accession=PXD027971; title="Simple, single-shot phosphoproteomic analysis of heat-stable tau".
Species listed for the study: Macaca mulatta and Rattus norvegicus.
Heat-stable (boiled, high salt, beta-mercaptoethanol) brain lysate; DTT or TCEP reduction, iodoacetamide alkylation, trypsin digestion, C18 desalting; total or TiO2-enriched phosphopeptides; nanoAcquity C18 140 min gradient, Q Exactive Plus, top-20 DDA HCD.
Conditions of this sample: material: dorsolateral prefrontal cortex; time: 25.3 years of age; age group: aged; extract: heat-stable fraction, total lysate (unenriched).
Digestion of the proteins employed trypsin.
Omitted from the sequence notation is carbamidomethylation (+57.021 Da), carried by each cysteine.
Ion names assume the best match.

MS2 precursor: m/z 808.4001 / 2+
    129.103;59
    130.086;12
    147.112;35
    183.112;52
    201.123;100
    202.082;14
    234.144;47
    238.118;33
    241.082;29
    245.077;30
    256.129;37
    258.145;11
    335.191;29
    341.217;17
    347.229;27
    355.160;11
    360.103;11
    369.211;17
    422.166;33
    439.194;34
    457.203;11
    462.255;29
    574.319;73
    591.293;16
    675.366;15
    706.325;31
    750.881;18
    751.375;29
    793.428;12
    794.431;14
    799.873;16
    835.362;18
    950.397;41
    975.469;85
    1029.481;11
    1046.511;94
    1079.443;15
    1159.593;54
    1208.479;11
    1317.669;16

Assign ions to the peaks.
147.11 → y(1)
335.19 → y(3)
574.32 → y(6)
675.37 → y(7)
975.47 → y(10)
1046.51 → y(11)
1159.59 → y(12)
1317.67 → y(14)
202.08 → b(2)
457.20 → b(5)
129.10 → y(1)-18
130.09 → y(1)-17
1029.48 → y(11)-17
439.19 → b(5)-18
238.12 → int(PSA-18)
256.13 → int(PSA)
369.21 → int(PSAI)

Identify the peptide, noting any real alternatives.
SNPSAIAGNETPAASTK (confidence 99%)

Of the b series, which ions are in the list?
b2 and b5.

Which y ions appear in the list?
y1, y3, y6, y7, y10, y11, y12 and y14.